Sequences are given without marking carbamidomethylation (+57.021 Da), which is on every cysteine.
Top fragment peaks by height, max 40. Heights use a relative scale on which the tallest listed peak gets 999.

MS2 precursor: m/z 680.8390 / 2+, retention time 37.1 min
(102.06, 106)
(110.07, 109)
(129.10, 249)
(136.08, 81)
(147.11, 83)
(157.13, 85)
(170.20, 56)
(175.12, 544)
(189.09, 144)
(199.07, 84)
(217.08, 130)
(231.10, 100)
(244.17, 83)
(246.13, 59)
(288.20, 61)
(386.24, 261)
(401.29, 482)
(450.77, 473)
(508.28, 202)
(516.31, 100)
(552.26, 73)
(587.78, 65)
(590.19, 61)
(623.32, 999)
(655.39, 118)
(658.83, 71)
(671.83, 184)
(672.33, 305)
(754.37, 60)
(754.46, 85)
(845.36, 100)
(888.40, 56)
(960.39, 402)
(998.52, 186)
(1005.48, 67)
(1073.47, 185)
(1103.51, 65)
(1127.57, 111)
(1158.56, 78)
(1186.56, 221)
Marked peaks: [(175.12, "y1"), (288.20, "y2"), (401.29, "y3"), (516.31, "y4"), (386.24, "y6²⁺"), (450.77, "y7²⁺"), (508.28, "y8²⁺"), (623.32, "y10²⁺"), (217.08, "b2"), (590.19, "b5"), (845.36, "b7"), (960.39, "b8"), (1073.47, "b9"), (1186.56, "b10"), (655.39, "y5-NH3"), (754.46, "y6-NH3"), (998.52, "y8-NH3"), (1127.57, "y9-NH3"), (199.07, "b2-H2O"), (189.09, "a2"), (1158.56, "a10"), (671.83, "precursor-H2O²⁺"), (672.33, "precursor-NH3²⁺"), (231.10, "int TE"), (102.06, "Imm-E")]
Leading candidate: DTEDEVRDIIR
Probability correct: 99%
Chemical formula: C55H93N17O23; Theoretical neutral mass: 1359.6630 Da; Mass error: +0.3 ppm; Intensity explained: 82%; Bonds covered: 9 of 10; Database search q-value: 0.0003; Observed mass: 1359.663 Da; Order taken from the database: V6-R7

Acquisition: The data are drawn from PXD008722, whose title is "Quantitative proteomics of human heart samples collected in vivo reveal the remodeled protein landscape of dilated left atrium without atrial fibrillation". Sample source (organism): Homo sapiens. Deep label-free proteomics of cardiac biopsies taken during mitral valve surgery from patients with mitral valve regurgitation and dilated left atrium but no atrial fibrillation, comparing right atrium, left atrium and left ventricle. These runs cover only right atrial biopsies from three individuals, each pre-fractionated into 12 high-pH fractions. Conditions of this sample: material: right atrium biopsy; clinical group: mitral valve regurgitation; fraction: 10. Cleavage enzyme: trypsin. Setup: Q Exactive, HCD.